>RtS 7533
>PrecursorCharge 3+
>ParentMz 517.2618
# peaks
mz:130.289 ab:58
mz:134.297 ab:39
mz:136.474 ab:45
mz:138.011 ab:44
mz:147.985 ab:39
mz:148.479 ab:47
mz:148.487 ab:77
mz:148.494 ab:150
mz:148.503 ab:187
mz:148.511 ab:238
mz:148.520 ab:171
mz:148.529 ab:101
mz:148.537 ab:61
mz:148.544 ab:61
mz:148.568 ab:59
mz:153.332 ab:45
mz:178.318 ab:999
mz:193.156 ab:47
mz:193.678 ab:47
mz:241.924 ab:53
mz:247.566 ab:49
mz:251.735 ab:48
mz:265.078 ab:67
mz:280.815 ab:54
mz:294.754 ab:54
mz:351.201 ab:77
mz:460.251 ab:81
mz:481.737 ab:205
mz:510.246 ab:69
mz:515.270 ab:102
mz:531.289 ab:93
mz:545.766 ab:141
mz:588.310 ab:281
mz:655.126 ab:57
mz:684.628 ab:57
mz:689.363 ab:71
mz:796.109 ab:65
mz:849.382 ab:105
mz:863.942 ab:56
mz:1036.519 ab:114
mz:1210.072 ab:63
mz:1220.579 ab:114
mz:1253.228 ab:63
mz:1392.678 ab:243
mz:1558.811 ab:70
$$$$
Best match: IAEDMFAALGAGDLR - very likely
PTMs: none
Matched intensity: 24%
Precursor neutral mass: 1548.764 Da
Order not fixed by the main ion series: I1-E3, D4-A8, G12-L14
Labelled peaks:
ion	m/z
y4+	460.251
y5+	531.289
y6+	588.310
y7++	351.201
z5+	515.270
z12+	1220.579
b8+	849.382
c10+	1036.519
c14+	1392.678

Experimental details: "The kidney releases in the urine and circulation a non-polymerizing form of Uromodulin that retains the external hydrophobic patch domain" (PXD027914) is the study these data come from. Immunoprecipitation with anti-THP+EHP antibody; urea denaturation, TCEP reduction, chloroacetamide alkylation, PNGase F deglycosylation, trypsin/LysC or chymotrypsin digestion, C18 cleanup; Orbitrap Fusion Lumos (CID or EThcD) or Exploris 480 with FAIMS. Sample details: organism: Homo sapiens; method: Orbitrap Fusion Lumos, trypsin digest, EThcD. Enzyme used for proteolysis: trypsin. Tandem mass spectra were obtained by EThcD.